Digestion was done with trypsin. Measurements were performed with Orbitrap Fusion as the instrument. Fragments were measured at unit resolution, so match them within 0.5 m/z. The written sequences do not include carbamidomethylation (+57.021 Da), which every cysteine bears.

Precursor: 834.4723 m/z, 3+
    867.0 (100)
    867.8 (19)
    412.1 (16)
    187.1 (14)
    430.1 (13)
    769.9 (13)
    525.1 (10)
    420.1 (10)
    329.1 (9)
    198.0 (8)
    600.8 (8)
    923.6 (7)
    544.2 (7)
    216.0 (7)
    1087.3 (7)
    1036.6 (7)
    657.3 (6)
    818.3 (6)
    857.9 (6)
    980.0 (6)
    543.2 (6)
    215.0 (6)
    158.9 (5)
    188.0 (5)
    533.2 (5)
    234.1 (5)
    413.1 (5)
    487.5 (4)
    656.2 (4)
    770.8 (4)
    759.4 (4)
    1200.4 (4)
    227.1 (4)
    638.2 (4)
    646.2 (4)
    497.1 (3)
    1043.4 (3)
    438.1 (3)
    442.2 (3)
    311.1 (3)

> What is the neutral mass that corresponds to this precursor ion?
With 1.00728 as the proton mass, (m/z − 1.00728) × 3 = 2500.395 Da.

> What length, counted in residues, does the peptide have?
Length: 23 residues.

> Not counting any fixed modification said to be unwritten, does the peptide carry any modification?
No, nothing to report.

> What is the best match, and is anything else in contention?
DVNTILLPPHGAMVGQVLLLWSK
Chance of being right: 99%

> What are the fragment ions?
158.9: Imm-W
187.1: a2
198.0: b2-17
215.0: b2
216.0: y2-18
234.1: y2
311.1: b3-18
329.1: b3
412.1: b4-18
420.1: y3
430.1: b4
525.1: b5-18
533.2: y4
543.2: b5
638.2: b6-18
646.2: y5
656.2: b6
759.4: y6
769.9: y14(2+)
818.3: y15(2+)
857.9: y16-18(2+)
867.0: y16(2+)
923.6: y17(2+)
980.0: y18(2+)
1036.6: y19(2+)
1043.4: y9
1087.3: y20(2+)

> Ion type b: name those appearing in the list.
b2, b3, b4, b5 and b6.

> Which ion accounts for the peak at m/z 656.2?
The peak at m/z 656.2 is the ion b6, which here means the first 6 residues (DVNTIL), charge 1+.